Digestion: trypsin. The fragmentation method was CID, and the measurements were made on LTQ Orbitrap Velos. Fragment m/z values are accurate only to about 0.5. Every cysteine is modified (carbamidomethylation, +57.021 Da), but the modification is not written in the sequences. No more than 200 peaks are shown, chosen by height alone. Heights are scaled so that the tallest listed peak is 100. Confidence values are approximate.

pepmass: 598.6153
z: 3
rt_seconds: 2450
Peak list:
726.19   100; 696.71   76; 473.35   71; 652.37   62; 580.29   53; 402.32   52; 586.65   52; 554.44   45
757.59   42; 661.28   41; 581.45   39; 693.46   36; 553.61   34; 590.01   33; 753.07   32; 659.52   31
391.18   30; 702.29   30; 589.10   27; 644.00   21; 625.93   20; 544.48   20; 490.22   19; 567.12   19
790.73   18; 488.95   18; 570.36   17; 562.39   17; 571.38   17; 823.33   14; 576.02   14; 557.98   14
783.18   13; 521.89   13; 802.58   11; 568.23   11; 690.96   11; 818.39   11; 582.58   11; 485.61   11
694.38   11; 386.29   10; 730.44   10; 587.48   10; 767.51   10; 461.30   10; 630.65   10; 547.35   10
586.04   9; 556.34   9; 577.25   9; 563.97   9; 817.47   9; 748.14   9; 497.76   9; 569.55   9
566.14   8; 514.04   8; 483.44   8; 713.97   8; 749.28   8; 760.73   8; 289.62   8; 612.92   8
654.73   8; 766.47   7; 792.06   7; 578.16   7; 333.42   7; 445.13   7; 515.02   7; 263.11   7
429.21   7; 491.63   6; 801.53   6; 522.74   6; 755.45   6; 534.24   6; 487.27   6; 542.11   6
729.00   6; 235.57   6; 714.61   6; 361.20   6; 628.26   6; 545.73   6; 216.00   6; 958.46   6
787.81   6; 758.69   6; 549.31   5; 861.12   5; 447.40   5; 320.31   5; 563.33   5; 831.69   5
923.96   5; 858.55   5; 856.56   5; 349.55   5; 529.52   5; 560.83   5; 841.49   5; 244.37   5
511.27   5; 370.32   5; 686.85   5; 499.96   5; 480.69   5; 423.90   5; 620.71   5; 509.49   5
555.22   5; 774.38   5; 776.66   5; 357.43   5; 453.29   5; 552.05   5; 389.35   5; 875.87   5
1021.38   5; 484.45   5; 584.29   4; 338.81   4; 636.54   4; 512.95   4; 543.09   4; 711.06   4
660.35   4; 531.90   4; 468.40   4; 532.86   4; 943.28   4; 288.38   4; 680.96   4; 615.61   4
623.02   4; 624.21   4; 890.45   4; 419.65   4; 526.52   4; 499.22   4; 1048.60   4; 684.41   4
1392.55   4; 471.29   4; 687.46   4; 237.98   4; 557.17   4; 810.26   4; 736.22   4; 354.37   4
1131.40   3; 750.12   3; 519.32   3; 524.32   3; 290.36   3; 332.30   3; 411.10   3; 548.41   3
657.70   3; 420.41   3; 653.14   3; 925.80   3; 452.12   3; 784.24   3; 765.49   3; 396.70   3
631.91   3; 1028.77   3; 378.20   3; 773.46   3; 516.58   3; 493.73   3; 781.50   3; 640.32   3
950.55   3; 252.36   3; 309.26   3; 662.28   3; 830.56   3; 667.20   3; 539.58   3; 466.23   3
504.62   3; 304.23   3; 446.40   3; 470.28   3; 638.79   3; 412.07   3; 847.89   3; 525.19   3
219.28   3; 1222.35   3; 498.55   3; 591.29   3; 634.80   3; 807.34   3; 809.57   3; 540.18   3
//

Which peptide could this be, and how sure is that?
DFGAVGDGVTDDTAAINR, 99%

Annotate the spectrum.
263.11 (b2); 391.18 (b4); 402.32 (y3); 473.35 (y4); 488.95 (y9(2+)); 490.22 (b5); 544.48 (y5); 547.35 (b6); 548.41 (b6+i); 557.98 (y11-H2O(2+)); 567.12 (y11(2+)); 625.93 (b13(2+)); 644.00 (y13-H2O(2+)); 661.28 (b14(2+)); 696.71 (b15(2+)); 702.29 (y14(2+) or b8-NH3); 757.59 (y16-H2O(2+)); 818.39 (b9); 1392.55 (b15)

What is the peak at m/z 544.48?
The signal at m/z 544.48 is annotated y5: the last 5 residues (AAINR), charge 1+.

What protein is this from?
Rhamnogalacturonase A/B/Epimerase-like pectate lyase domain-containing protein (BN1708_001606, A0A0G4MYX9), residues 45 to 62 (not unique: other genes encoding it, 1).

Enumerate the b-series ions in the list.
b2, b4, b5, b6, b9, b13, b14 and b15.

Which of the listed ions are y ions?
y3, y4, y5, y9 and y11.